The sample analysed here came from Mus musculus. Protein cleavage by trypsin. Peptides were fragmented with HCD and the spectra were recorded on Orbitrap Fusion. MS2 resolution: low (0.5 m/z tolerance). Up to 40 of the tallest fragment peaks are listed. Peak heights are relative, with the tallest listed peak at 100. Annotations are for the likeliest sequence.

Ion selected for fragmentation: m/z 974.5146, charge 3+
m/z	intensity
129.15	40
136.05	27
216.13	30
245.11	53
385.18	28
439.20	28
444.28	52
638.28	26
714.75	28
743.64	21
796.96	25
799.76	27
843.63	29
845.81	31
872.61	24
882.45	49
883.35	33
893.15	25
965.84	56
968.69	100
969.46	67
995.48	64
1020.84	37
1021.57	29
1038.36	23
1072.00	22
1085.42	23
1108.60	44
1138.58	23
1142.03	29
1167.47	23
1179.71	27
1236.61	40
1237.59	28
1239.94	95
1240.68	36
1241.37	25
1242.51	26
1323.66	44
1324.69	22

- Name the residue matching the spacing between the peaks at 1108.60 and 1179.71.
  The gap amounts to 71.11; the matching residue is alanine (A) at residue mass 71.04.

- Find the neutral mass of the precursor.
  Multiplying (m/z − 1.00728) by 3 gives a neutral mass of 2920.522 Da.

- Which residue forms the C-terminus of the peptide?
  Arginine, written R.

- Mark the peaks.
  y5 at 638.28 | y7 +ED at 882.45 | y8 +L at 995.48 | y9 +L at 1108.60 | y10 +A at 1179.71 | y11 +G at 1236.61 | y12 +S at 1323.66 | y20^2+ at 1142.03 | y22^2+ +PV at 1239.94 | b2 +SK at 216.13 | b4 +EV at 444.28 | b7^2+ +PVK at 385.18 | b13^2+ at 743.64 | b14^2+ +L at 799.76 | b15^2+ +S at 843.63 | b19^2+ at 1020.84 | b20^2+ +E at 1085.42 | b23-H2O^2+ at 1241.37 | precursor-H2O^3+ at 968.69 | y7 13C at 883.35 | y11 13C at 1237.59 | y12 13C at 1324.69

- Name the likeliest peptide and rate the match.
  SKEVPVKEKPSFELSGALLEDTNTFR - 0.99

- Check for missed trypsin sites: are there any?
  2: after K2 and K7.